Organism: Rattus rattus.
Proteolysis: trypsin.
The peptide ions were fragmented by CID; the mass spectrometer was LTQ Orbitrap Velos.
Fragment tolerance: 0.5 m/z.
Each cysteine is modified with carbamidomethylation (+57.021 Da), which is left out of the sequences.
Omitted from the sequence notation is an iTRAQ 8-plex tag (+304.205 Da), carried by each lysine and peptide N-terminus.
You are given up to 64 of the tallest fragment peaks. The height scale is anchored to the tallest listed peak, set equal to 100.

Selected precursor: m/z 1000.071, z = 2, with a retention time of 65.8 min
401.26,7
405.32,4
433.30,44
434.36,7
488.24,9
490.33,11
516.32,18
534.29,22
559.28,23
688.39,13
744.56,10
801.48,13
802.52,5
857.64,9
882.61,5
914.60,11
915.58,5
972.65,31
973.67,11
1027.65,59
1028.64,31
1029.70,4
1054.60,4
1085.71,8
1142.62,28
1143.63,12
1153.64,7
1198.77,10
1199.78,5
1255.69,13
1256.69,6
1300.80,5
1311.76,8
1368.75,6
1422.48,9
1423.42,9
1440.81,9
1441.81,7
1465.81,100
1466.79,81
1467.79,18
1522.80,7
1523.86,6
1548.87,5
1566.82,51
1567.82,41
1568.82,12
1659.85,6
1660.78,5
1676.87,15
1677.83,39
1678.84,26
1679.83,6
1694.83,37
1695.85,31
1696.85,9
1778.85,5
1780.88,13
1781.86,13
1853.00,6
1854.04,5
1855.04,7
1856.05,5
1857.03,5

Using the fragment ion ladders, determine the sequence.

The neutral mass is 1998.127 Da for the 2+ precursor at m/z 1000.071.

y series | from C-terminus | start H2O + H+ (19.018):
y ion 401.26: +382.24 = a gap that this step does not resolve
y ion 488.24: +86.98 = S
y ion 559.28: +71.04 = A
y ion 688.39: +129.11 = E
y ion 801.48: +113.09 = L/I
y ion 914.60: +113.12 = L/I
y ion 1027.65: +113.05 = L/I
y ion 1142.62: +114.97 = D
y ion 1255.69: +113.07 = L/I
y ion 1368.75: +113.06 = L/I
y ion 1465.81: +97.06 = P
y ion 1566.82: +101.01 = T
What remains between the final y ion and the whole peptide (MH+)? 432.31 = Q with the terminal +304.21

Reading from the N-terminal end, the b series starts at a proton (1.007):
b1 433.30: +432.29 = Q with the terminal +304.21
b2 534.29: +100.99 = T
b4 744.56: +210.27 = a gap (could be L/I + P, in either order)
b5 857.64: +113.08 = L/I
b6 972.65: +115.01 = D
b7 1085.71: +113.06 = L/I
b8 1198.77: +113.06 = L/I
b9 1311.76: +112.99 = L/I
b10 1440.81: +129.05 = E

Putting the steps together: QTPLLDLLLEAS[382.24 Da]. This is not a full sequence. Read L as L or I.

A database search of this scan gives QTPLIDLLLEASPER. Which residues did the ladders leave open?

382.24: PER, 382.196 by calculation
Whole peptide: calculated 1998.130 Da, measured 1998.127.

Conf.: almost certain
Peak annotations:
mz,ion
401.26,y3
405.32,a1
433.30,b1
434.36,b1 iso1
488.24,y4
516.32,b2-H2O
534.29,b2
559.28,y5
688.39,y6
744.56,b4
801.48,y7
802.52,y7 iso1
857.64,b5
914.60,y8
915.58,y8 iso1
972.65,b6
973.67,b6 iso1
1027.65,y9
1028.64,y9 iso1
1085.71,b7
1142.62,y10
1143.63,y10 iso1
1198.77,b8
1199.78,b8 iso1
1255.69,y11
1256.69,y11 iso1
1311.76,b9
1368.75,y12
1440.81,b10
1441.81,b10 iso1
1465.81,y13
1466.79,y13 iso1
1548.87,y14-H2O
1566.82,y14
1567.82,y14 iso1